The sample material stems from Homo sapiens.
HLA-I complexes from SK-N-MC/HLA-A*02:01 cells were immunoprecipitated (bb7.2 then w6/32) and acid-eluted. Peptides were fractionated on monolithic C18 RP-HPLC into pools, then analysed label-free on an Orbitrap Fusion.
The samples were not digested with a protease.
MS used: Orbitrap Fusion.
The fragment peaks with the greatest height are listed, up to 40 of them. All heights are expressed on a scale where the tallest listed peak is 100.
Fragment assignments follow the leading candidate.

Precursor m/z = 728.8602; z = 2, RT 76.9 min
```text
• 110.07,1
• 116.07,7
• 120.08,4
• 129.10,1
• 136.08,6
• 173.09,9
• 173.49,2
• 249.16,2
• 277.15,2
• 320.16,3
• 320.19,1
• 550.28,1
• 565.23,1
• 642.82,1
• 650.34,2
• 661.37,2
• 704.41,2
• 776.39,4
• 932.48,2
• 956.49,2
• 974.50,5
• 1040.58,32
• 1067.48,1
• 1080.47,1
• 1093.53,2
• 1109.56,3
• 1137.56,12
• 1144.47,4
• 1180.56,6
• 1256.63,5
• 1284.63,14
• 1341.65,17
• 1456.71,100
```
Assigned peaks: 116.07 = y1 +P; 173.09 = y2 +G; 320.16 = y3 +F; 1067.48 = y9; 1180.56 = y10 +I; 277.15 = b2 +YL; 661.37 = b5 +IDR; 776.39 = b6 +D; 974.50 = b8 +PT; 1137.56 = b9 +Y; 1284.63 = b10 +F; 642.82 = b10++; 1341.65 = b11 +G; 956.49 = b8-H2O; 249.16 = a2; 1109.56 = a9; 1256.63 = a10; 1456.71 = prec; 120.08 = imm. F; 136.08 = imm. Y
Proposed sequence: YLIDRDPTYFGP
Est. probability: 99%
Theoretical neutral mass: 1455.7034 Da
Mass error: +1.7 ppm
Share of listed intensity explained: 80%
Backbone bonds with an ion: 8 of 11
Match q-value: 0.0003